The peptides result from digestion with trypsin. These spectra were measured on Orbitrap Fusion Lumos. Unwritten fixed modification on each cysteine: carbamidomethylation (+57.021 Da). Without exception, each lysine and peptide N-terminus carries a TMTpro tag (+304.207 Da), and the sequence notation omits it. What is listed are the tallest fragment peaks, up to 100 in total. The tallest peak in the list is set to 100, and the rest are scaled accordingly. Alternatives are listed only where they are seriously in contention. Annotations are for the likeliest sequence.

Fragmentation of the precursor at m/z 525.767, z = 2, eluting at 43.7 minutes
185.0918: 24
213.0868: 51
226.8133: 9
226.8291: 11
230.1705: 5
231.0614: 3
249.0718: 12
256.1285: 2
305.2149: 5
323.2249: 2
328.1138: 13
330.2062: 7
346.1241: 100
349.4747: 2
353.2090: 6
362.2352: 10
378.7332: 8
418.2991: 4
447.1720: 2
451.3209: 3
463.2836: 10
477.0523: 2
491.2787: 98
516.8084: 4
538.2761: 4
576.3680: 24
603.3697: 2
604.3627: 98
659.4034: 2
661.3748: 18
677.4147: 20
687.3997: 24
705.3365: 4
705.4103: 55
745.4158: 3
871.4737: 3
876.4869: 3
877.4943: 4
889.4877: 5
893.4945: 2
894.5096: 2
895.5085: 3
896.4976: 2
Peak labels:
249.07 → y2
346.12 → y3
447.17 → y4
362.24 → b1
491.28 → b2
604.36 → b3
705.41 → b4
231.06 → y2-H2O
328.11 → y3-H2O
687.40 → b4-H2O
463.28 → a2
576.37 → a3
677.41 → a4
185.09 → int(PD-CO)
213.09 → int(PD)
305.21 → cleaved tag
Top candidate: GELTPDD
Conf.: confident, 98%
Calculated monoisotopic mass: 1049.5202 Da